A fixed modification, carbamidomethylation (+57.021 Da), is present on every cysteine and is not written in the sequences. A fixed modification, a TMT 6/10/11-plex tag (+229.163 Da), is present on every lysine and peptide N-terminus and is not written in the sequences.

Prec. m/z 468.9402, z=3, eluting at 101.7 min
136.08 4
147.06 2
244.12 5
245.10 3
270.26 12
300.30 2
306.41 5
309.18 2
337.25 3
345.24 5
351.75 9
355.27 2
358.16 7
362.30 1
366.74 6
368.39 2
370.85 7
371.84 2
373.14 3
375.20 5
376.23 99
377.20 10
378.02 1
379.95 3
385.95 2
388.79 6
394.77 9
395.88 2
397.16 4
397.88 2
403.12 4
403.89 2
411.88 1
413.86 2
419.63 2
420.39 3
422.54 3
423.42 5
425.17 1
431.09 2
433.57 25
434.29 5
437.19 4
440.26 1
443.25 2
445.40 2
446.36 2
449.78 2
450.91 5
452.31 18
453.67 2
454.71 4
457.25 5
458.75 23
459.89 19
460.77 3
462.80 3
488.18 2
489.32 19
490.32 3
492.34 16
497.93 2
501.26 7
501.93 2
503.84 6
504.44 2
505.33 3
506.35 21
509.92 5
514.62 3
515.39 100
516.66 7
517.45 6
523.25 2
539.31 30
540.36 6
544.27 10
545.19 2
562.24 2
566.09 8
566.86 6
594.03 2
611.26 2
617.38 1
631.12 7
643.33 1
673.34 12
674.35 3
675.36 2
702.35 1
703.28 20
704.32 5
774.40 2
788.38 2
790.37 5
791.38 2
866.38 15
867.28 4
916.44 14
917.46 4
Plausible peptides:
- QSVEDQIK	secure
Modified residues: only the fixed ones; Chemical formula: C55[13C]8H107N13[15N]2O20; Monoisotopic mass: 1403.8026 Da; Error: -2.7 ppm; Share of listed intensity explained: 45%; Bond coverage: 5 of 7; Source protein: Cytochrome P450 2B3 (Cyp2b3, P13107); Position in protein: 140-147; Protein's organism: Rattus norvegicus; Residues whose order the peaks leave open: Q1-V3
Assigned peaks: 366.74 (y4(2+)), 376.23 (y1), 377.20 (y1 isotope), 394.77 (b5(2+)), 458.75 (b6(2+)), 489.32 (y2), 490.32 (y2 isotope), 506.35 (b7-H2O(2+)), 515.39 (b7(2+)), 544.27 (b3), 545.19 (b3 isotope), 673.34 (b4), 674.35 (b4 isotope), 788.38 (b5), 916.44 (b6), 917.46 (b6 isotope)

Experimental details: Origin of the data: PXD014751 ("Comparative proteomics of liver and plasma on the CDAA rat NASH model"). The sample was sourced from Rattus norvegicus. Proteins were proteolysed with trypsin. MS2 spectra: CID, acquired on Orbitrap Fusion Lumos. Fragment masses are of low resolution, good to about 0.5 m/z.